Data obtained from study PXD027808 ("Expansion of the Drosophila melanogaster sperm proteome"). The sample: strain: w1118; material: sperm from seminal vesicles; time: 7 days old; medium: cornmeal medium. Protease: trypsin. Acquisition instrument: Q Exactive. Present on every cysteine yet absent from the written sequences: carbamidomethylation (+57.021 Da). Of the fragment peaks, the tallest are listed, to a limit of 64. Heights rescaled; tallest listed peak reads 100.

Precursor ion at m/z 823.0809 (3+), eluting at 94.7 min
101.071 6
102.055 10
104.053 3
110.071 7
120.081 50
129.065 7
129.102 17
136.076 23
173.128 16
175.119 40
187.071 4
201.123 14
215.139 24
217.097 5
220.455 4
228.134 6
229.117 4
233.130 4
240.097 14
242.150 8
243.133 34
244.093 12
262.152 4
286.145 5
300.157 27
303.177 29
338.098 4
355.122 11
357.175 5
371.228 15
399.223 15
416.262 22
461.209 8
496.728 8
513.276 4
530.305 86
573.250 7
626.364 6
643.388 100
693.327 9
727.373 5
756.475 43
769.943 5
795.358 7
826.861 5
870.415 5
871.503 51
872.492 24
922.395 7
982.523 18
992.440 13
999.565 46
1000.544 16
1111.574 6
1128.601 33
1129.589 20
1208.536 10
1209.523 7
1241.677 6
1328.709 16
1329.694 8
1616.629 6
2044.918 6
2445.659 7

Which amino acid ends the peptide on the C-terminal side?
Arginine, i.e. R.

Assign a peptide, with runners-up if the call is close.
1) IEGVYMNNAFSLEQDILNIQR, confident, 99%

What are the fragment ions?
immonium Q at 101.07, immonium E at 102.06, immonium M at 104.05, immonium F at 120.08, immonium Y at 136.08, int(SL-CO) at 173.13, y1 at 175.12, int(EG) at 187.07, int(SL) at 201.12, a2 at 215.14, int(LN) at 228.13, int(DI) at 229.12, int(IQ) at 242.15, b2 at 243.13, int(QD) at 244.09, b3 at 300.16, y2 at 303.18, int(QDI) at 357.18, a4 at 371.23, b4 at 399.22, y3 at 416.26, y4-NH3 at 513.28, y4 at 530.31, y5-NH3 at 626.36, y5 at 643.39, b6 at 693.33, y6 at 756.48, y7 at 871.50, y8-NH3 at 982.52, b9 at 992.44, y8 at 999.57, y9-NH3 at 1111.57, y9 at 1128.60, b11-H2O at 1208.54, b11-NH3 at 1209.52, y10 at 1241.68, y11 at 1328.71